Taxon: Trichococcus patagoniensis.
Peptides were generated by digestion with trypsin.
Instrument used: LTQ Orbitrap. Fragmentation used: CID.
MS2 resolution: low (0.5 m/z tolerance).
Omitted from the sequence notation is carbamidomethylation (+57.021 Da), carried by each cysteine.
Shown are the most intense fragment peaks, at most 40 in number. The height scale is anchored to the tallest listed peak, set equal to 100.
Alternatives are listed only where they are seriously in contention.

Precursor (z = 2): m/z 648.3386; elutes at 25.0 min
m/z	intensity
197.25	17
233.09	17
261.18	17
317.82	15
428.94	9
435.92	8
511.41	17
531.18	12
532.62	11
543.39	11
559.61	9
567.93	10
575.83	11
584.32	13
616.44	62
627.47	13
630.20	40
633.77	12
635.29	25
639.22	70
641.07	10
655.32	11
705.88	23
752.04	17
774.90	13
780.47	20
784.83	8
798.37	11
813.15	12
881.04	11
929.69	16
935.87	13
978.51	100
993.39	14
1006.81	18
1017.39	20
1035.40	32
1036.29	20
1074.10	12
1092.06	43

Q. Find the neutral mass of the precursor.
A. Using (m/z − 1.00728) × 2, the mass is 1294.663 Da.

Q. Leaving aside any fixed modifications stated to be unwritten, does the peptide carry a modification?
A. Yes, report oxidation on M1.

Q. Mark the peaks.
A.
780.47	y8
978.51	y10 +PT
1035.40	y11 +G
261.18	b2 +M[Oxidation]L
798.37	b9-H2O
233.09	a2
639.22	parent-H2O++
1036.29	y11 M+1

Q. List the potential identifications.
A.
#1 M[Oxidation]LGPTGSGVLYGK	very strong

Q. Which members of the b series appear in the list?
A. b2.